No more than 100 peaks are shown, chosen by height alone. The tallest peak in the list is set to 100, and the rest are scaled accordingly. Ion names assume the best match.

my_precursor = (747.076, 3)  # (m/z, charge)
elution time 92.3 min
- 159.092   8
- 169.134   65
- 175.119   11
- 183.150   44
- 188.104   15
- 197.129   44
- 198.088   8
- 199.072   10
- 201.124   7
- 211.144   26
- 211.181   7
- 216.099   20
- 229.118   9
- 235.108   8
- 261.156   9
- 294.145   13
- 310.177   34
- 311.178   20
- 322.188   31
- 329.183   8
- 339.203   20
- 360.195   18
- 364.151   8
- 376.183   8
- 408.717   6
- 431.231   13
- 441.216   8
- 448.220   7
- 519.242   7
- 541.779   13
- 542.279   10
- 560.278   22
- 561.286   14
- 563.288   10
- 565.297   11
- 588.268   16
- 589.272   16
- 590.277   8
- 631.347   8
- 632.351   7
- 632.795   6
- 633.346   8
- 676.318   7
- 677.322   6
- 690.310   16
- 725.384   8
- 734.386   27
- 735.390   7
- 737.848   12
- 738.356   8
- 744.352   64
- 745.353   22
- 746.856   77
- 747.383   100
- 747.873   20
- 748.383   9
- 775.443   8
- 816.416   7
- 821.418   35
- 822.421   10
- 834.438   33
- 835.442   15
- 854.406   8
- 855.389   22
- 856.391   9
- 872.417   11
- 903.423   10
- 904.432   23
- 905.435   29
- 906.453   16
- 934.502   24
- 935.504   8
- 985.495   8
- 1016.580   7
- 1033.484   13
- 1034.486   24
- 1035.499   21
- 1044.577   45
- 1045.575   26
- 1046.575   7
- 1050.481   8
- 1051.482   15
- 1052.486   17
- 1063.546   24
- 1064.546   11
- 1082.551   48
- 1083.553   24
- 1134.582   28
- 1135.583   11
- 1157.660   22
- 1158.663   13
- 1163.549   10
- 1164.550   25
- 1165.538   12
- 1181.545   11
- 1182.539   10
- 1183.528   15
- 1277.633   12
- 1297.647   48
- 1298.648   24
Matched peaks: 339.203 is internal PIQ | 519.242 is y4 | 541.779 is y9^2+ | 542.279 is y9^2+ M+1 | 565.297 is b6 | 744.352 is y6 | 745.353 is y6 M+1 | 834.438 is b9 | 835.442 is b9 M+1 | 854.406 is y7-H2O | 855.389 is y7-NH3 | 856.391 is y7-NH3 M+1 | 872.417 is y7 | 985.495 is y8 | 1016.580 is a11 | 1044.577 is b11 | 1045.575 is b11 M+1 | 1046.575 is b11 M+2 | 1082.551 is y9 | 1083.553 is y9 M+1 | 1157.660 is b12 | 1158.663 is b12 M+1
Peptide matches:
- APTPPTPTAPIIPIQPQNEEK, 90%
Elemental formula: C101H163N25O32
Neutral mass: 2238.206 Da
Likely co-fragmented peptide: NTLEEC[Carbamidomethyl]LAALDGGK [z=2] - 216.099 is b2 | 261.156 is y3 | 329.183 is b3 | 376.183 is y4 | 631.347 is y7

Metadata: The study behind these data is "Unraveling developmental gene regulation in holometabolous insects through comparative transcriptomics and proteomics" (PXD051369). Origin (species): Bombyx mori. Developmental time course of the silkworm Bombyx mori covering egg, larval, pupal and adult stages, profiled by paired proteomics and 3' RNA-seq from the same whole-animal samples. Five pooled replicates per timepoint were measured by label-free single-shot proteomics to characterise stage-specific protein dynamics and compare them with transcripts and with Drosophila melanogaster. Conditions of this sample: material: whole animal; time: pupa, day 3 post-pupation; stage: pupa. The protein sample was treated with trypsin for digestion. Measured on Orbitrap Exploris 480 (HCD).